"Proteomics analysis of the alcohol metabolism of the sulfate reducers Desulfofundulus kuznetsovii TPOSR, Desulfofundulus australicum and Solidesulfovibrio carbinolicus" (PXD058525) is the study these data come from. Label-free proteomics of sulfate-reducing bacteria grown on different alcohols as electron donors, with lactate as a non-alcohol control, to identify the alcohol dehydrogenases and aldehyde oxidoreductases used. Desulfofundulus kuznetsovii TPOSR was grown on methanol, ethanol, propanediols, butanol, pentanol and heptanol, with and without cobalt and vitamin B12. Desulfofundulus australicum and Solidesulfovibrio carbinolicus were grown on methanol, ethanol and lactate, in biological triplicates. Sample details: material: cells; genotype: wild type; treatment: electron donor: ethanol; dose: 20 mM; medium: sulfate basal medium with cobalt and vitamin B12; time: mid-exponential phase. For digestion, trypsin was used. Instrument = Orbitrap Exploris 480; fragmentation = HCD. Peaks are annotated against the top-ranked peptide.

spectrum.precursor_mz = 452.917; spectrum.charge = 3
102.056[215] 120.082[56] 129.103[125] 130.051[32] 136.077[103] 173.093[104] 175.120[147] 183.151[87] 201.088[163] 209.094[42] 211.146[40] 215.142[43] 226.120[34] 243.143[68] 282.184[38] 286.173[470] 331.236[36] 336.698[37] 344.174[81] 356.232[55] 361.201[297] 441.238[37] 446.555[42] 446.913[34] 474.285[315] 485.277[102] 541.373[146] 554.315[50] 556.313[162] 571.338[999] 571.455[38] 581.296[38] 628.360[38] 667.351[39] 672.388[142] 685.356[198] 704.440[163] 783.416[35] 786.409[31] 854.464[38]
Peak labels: 102.06 is imm(E) | 173.09 is int. EA-CO | 175.12 is y1 | 183.15 is int. PI-CO | 201.09 is int. EA | 211.15 is int. PI | 226.12 is b2-NH3 | 286.17 is y4++ | 336.70 is y5++ | 344.17 is y2-NH3 | 356.23 is b3 | 361.20 is y2 | 441.24 is int. ETPI | 446.91 is precursor-H2O+++ | 474.29 is y3 | 485.28 is b4 | 554.32 is y4-NH3 | 556.31 is b5 | 571.34 is y4 | 667.35 is b6-H2O | 672.39 is y5 | 685.36 is b6 | 783.42 is y6-H2O | 786.41 is b7 | 854.46 is y7-H2O
First choice: NKLEAETPIWR
Confidence: very high, 98%
Modifications: none; Molecular formula: C61H97N17O18; Calculated mass: 1355.7197 Da; Share of listed intensity explained: 80%; Measured neutral mass: 1355.729 Da